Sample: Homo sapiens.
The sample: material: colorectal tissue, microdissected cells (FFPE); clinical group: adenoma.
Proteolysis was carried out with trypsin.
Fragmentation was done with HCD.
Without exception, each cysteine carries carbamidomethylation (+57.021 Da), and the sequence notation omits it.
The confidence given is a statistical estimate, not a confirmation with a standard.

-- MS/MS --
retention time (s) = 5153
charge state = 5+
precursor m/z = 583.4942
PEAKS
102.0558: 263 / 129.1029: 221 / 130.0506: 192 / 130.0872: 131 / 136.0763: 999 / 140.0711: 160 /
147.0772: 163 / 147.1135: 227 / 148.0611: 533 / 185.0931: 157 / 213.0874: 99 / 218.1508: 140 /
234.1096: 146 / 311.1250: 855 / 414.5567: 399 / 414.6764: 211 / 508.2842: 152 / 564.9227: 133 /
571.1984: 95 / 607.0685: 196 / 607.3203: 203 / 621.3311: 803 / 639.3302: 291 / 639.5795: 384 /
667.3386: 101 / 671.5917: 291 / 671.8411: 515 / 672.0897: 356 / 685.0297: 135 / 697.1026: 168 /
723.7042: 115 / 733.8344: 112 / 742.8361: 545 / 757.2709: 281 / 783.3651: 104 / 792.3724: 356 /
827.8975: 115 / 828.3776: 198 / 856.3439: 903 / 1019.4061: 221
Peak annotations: 147.1135 y1; 218.1508 y2; 508.2842 y9++; 621.3311 y11++; 414.5567 y11+++; 685.0297 y19+++; 129.1029 y1-H2O; 130.0872 y1-NH3; 213.0874 b2-H2O; 742.8361 b13-H2O++; 792.3724 b14-H2O++; 827.8975 b15-H2O++; 828.3776 b15-NH3++; 102.0558 a1
Call: ETEERTDGERVAEVAPEERENVAVAK
Reliability: 0.60
Neutral mass: 2912.435 Da